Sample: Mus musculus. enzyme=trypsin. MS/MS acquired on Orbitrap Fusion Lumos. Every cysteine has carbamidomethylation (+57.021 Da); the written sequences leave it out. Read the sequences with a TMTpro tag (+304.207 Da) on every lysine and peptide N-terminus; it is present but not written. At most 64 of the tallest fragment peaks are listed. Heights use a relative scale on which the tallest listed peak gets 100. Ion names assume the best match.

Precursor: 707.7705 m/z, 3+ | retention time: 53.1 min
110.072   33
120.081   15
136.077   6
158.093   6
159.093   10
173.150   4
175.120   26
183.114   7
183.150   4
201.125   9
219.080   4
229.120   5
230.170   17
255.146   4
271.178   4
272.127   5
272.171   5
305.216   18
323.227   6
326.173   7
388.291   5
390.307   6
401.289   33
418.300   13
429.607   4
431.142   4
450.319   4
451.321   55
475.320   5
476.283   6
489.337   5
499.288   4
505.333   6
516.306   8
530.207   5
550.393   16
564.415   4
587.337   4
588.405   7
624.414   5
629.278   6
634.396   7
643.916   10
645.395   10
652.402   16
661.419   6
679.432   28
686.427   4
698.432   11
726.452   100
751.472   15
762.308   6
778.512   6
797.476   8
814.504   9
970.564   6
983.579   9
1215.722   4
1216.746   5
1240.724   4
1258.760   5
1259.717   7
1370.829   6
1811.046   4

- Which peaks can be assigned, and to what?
  120.081: imm F | 158.093: y1-NH3 | 175.120: y1 | 201.125: ID-CO internal | 229.120: ID internal | 271.178: y2-NH3 | 305.216: tag ion | 326.173: DPI internal | 390.307: a1 | 401.289: y3 | 418.300: b1 | 499.288: y4-NH3 | 505.333: b2 | 634.396: b3-H2O | 645.395: PKD internal | 652.402: b3 | 698.432: b7 2+ | 726.452: y6 | 751.472: b4 | 970.564: PKDPID internal | 1370.829: y9

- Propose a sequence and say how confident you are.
  ISFVPKDPIDLLR [confident, 99%]

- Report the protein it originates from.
  FERM and PDZ domain-containing protein 4 (Frmpd4, A2AFR3), residues 287 to 299.

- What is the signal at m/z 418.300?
  m/z 418.300 represents b1, namely the first residue (I), charge 1+.

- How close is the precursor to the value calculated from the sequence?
  m/z (calc) = 707.7691; error = +2.0 ppm.